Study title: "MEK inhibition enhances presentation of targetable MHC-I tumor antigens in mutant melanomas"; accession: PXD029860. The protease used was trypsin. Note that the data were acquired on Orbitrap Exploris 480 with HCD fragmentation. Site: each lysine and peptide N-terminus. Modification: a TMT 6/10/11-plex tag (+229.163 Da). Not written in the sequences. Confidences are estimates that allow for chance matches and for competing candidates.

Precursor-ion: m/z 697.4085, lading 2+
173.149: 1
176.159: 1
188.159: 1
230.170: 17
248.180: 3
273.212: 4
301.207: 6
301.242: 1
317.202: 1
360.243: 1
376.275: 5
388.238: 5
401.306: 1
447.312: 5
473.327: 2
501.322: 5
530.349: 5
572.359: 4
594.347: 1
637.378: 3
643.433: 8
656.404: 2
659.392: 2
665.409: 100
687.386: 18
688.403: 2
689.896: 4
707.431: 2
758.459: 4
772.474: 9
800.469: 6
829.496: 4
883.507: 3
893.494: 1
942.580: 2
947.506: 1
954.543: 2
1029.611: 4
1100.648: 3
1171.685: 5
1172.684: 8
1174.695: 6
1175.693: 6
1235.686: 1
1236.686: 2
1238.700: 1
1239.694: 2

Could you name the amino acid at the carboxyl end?
That is lysine (K).

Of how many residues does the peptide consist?
It has 9 residues.

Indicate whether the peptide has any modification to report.
Yes, as follows: oxidation on M7.

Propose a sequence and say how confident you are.
ASLADIM[+15.9949]AK
Posterior probability: 99%

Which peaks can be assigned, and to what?
y1 = 376.275; y2 = 447.312; y3 = 594.347; y4 = 707.431; y6 = 893.494; b1 = 301.207; b2 = 388.238; b3 = 501.322; b4 = 572.359; b5 = 687.386; b6 = 800.469; b7 = 947.506; y3-CH4SO = 530.349; y4-CH4SO = 643.433; y5-CH4SO = 758.459; y6-CH4SO = 829.496; y7-CH4SO = 942.580; y8-CH4SO = 1029.611; b7-CH4SO = 883.507; b8-CH4SO = 954.543; a1 = 273.212; a2 = 360.243; a3 = 473.327; a5 = 659.392; a6 = 772.474; precursor-CH4SO^2 = 665.409; precursor-H2O^2 = 688.403; intact tag = 230.170

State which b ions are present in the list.
b1, b2, b3, b4, b5, b6 and b7.